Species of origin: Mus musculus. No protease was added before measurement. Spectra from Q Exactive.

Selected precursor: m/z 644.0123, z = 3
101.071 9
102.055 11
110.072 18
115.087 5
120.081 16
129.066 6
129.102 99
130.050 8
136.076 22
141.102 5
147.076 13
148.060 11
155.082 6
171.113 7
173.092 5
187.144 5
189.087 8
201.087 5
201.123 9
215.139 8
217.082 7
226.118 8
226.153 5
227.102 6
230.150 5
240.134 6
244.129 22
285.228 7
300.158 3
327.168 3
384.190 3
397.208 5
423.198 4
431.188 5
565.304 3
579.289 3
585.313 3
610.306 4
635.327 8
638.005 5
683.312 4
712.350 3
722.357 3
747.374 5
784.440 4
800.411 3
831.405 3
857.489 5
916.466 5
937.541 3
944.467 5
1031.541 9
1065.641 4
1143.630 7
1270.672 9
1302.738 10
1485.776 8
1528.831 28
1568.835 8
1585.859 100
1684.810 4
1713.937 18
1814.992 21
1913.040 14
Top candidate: DTKGPEIRTGLIKGSGTAE
Match probability: 0.90
Precursor error: -0.9 ppm; Bonds covered: 6 of 18; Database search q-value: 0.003; Organism: Mus musculus; Measured neutral mass: 1929.015 Da
What each peak is:
ion	m/z
y1 +E	148.060
y13	1302.738
y15 +PE	1528.831
y16 +G	1585.859
y17 +K	1713.937
y18 +T	1814.992
b2 +DT	217.082
b3^2 +K	173.092
y1-18	130.050
y2-18	201.087
y16-17	1568.835
b3-18	327.168
b4-18	384.190
a2	189.087
p-18^3	638.005
int GPEI	397.208
imm E	102.055